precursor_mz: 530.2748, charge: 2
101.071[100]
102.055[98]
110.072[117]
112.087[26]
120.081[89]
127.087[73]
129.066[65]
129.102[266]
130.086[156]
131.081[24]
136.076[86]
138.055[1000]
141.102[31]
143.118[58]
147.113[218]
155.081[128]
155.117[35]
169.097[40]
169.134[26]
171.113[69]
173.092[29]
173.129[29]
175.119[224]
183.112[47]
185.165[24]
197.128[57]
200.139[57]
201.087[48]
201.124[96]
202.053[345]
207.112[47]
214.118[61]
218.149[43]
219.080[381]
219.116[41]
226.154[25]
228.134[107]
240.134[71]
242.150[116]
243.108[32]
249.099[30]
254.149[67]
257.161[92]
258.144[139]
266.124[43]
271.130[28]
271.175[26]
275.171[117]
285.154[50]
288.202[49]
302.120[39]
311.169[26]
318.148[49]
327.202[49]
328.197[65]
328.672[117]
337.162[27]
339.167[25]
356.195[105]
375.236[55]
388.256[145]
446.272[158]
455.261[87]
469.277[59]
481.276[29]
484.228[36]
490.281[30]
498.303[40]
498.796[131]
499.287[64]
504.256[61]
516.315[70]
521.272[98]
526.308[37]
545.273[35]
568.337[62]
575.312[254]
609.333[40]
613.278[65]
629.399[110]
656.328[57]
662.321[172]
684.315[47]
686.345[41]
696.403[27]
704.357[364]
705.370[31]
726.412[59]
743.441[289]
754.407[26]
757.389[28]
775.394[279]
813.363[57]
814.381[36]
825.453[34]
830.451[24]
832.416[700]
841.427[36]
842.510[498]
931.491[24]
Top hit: GGLGAEEASLR
How sure: near certain
Not ruled out: n/a
Elemental formula: C43H74N14O17; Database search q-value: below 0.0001; Protein match: Probable G-protein coupled receptor 162 (Gpr162, Q3UN16); Measured neutral mass: 1058.535 Da
Identified fragments: [(832.42, "y_8"), (704.36, "y_6"), (775.39, "y_7"), (575.31, "y_5"), (175.12, "y_1"), (446.27, "y_4"), (242.15, "LGA internal"), (228.13, "b_3"), (356.20, "b_5"), (102.06, "imm E"), (521.27, "parent-H2O++"), (257.16, "a_4"), (328.20, "a_5"), (200.14, "a_3"), (375.24, "y_3"), (285.15, "b_4"), (288.20, "y_2"), (686.35, "y_6-H2O"), (757.39, "y_7-H2O"), (271.18, "y_2-NH3"), (112.09, "imm R-NH3")]
Looks chimeric with: AM[+15.9949]VNLQIQK/2 at m/z 530.79, with y_1 147.11, b_2 219.08, y_2 275.17, b_3 318.15, y_3 388.26, y_4 516.32, b_5 545.27, y_5 629.40, y_6 743.44, y_7 842.51

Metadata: Sample from Mus musculus. Conditions of this sample: genotype: wild type; material: forebrain; extract: integral membrane fraction (carbonate-extracted); time: adult. The enzyme used for digestion was trypsin.